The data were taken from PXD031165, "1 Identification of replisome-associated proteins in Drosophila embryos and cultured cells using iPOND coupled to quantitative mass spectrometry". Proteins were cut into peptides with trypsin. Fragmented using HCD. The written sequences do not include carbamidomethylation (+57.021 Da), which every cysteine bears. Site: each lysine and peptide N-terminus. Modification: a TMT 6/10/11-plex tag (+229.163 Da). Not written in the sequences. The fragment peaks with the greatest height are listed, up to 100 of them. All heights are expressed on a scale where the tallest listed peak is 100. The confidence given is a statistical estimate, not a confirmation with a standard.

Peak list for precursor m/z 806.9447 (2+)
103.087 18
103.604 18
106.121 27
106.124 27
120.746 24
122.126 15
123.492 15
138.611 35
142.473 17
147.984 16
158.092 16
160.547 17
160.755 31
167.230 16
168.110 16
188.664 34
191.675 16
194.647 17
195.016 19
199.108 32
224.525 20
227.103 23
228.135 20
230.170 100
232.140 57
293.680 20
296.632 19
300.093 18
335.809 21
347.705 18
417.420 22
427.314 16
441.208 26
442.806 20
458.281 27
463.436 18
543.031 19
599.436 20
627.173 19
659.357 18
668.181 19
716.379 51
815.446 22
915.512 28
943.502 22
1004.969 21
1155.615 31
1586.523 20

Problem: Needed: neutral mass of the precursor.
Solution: First m/z − 1.00728, then × 2: 1611.875 Da.

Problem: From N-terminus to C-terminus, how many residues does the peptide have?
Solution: The peptide has 13 residues.

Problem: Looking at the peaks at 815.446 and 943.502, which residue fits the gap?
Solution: The match is glutamine (Q): gap 128.056, residue mass 128.059.

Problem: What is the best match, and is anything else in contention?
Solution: LDSNGVQVLPEGR
Conf.: 0.99

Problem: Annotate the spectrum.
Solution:
- y2 +GR, 232.14
- y11, 1155.62
- b2 +LD, 458.28
- b4 +SN, 659.36
- b5 +G, 716.38
- b6 +V, 815.45
- b7 +Q, 943.50
- y1-NH3, 158.09
- y4-NH3, 441.21
- a7, 915.51
- tag ion, 230.17

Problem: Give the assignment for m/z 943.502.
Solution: m/z 943.502 corresponds to b7, i.e. the first 7 residues (LDSNGVQ), charge 1+.

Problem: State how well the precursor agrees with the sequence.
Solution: With a calculated m/z of 806.9464, the error comes to -2.2 ppm.